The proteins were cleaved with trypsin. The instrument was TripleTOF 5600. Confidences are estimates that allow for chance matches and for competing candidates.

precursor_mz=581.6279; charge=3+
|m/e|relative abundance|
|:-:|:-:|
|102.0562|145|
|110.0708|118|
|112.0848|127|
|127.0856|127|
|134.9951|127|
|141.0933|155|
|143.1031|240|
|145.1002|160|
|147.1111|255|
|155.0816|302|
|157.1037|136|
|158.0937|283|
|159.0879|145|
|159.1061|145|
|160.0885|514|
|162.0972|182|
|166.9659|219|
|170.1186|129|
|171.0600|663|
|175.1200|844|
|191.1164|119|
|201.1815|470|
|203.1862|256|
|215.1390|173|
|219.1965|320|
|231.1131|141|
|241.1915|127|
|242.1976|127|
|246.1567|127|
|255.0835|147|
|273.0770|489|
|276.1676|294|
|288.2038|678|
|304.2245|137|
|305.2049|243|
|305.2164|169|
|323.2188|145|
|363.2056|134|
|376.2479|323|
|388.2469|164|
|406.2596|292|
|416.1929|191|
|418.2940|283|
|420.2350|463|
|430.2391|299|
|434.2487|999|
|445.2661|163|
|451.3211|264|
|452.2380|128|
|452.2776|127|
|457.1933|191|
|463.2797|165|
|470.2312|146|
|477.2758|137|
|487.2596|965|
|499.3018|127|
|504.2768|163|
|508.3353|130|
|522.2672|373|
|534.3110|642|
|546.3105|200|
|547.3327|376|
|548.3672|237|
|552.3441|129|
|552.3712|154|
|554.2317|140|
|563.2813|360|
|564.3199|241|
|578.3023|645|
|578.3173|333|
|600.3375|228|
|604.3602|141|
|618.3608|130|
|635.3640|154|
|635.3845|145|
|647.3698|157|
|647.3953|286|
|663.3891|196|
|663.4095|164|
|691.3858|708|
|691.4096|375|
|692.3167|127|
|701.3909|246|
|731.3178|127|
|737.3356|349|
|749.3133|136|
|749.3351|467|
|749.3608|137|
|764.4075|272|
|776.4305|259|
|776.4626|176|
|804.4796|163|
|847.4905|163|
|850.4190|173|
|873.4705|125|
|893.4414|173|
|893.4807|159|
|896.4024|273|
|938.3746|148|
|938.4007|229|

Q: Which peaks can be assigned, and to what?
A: imm R-17 112.08, y1-17 158.09, y1 175.12, y2 276.17, b1 376.25, b2-18 445.27, b2 463.28, b3 534.31, y5 563.28, b4 647.40, y6 692.32, y7-18 731.32, y7 749.34, b5 776.43, b6 847.49, y8 896.40

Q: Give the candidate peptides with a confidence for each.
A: [iTRAQ8plex]-ASALEAFGESAETR (prob. 99%)

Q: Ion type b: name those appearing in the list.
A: b1, b2, b3, b4, b5 and b6.

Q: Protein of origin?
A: Tubulin-specific chaperone D (Tbcd, Q8BYA0), residues 24 to 37.

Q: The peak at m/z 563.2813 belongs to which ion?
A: Ion y5 is the peak at m/z 563.2813: the last 5 residues (SAETR), charge 1+.

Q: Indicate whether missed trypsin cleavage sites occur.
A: It has none.